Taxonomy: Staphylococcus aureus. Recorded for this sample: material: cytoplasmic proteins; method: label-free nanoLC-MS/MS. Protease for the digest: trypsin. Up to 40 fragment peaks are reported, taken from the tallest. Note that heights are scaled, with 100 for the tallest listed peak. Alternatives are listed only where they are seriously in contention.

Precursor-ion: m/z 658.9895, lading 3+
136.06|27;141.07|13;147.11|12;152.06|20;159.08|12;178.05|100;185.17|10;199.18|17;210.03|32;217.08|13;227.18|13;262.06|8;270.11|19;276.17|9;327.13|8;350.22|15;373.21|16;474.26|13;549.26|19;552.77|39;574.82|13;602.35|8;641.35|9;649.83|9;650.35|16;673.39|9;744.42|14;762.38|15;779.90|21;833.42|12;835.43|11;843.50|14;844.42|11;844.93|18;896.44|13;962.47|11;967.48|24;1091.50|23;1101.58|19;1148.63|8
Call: ASEEGGTEIEEVAAKTPEK (99%)
Mods: none; Calculated monoisotopic mass: 1973.9429 Da; Source protein: Succinate--CoA ligase [ADP-forming] subunit beta (sucC, P66871); Protein positions: 125-143; Species: Staphylococcus aureus; Observed mass: 1973.947 Da
Interpreted peaks: b2-H2O+ (141.07) | y1+ (147.11) | b2+ (159.08) | b3-H2O+ (270.11) | y3+ (373.21) | y4+ (474.26) | y5+ (602.35) | y6+ (673.39) | y7+ (744.42) | y15++ (779.90) | y16-H2O++ (835.43) | y8+ (843.50) | y16++ (844.42) | y10+ (1101.58)